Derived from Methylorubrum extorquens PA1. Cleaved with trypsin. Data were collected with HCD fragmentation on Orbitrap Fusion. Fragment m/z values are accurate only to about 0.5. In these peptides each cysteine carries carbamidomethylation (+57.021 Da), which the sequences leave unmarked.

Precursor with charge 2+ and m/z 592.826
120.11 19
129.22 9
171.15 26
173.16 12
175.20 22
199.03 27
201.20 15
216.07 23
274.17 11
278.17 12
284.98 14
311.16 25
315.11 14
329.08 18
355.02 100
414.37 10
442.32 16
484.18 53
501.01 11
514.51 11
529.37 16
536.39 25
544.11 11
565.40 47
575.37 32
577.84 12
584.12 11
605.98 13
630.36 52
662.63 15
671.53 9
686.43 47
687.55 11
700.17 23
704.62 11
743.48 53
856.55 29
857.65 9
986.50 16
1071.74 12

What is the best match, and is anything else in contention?
LSQLLTNHMK - confident, 99%

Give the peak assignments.
129.22: y_1-H2O; 173.16: a_2; 201.20: b_2; 278.17: y_2; 311.16: b_3-H2O; 414.37: a_4; 442.32: b_4; 529.37: y_4; 536.39: y_9++; 584.12: precursor-H2O++; 630.36: y_5; 743.48: y_6; 856.55: y_7; 857.65: y_7 isotope; 1071.74: y_9

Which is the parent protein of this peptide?
Glutamate synthase [NADPH] large chain (gltB, A0AAX3WCW4), residues 1517 to 1526; the same sequence is also encoded elsewhere (other genes: 1).

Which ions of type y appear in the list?
y2, y4, y5, y6, y7 and y9.

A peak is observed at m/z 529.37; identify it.
It is y_4 at m/z 529.37: the last 4 residues (NHMK), charge 1+.